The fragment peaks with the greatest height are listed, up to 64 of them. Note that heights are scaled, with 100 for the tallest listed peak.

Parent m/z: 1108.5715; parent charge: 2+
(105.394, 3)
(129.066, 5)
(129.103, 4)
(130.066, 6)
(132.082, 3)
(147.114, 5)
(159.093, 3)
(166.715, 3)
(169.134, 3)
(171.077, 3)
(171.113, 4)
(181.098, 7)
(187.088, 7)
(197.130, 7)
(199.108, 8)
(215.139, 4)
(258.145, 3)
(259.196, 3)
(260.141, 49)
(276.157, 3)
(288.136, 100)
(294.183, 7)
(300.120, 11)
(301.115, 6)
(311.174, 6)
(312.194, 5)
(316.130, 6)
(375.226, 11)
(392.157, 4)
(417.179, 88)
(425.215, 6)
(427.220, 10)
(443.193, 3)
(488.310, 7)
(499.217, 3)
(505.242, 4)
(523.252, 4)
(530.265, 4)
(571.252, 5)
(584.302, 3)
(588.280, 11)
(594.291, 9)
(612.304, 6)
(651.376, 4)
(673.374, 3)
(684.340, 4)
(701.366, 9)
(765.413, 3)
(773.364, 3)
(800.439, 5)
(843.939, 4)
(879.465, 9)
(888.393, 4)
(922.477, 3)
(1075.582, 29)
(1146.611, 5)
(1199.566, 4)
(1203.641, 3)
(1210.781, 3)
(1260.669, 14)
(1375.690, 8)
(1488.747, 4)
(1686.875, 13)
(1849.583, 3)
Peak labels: y1 147.11 | y2 276.16 | y3 375.23 | y4 488.31 | y5 651.38 | y6 765.41 | y7 879.47 | y9 1075.58 | y10 1146.61 | y11 1203.64 | y12 1260.67 | y13 1375.69 | y16 1686.88 | y16²⁺ 843.94 | b2 288.14 | b3 417.18 | b4 530.27 | y1-H2O 129.10 | y2-H2O 258.15 | a2 260.14 | internal GA 129.07 | internal PV-CO 169.13 | internal PT-CO 171.11 | internal PT-H2O 181.10 | internal PV 197.13 | internal PT 199.11 | internal TI 215.14 | internal IPT-H2O 294.18 | internal DGGA 301.12 | internal PVN 311.17 | internal IPT 312.19 | internal WE 316.13 | internal NNY 392.16 | internal PVNN 425.22 | internal PTID 427.22 | internal NNYI 505.24 | internal PVNNY 588.28 | internal PVNNYI 701.37 | imm. W 159.09
Match: TWEIPTIDGGAPVNNYIVEK
How sure: 99%
Chemical formula: C101H154N24O32 | Intensity explained: 81% | Species: Homo sapiens | Measured neutral mass: 2215.128 Da

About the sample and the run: The biological material was derived from Homo sapiens. Fragmentation mode: HCD.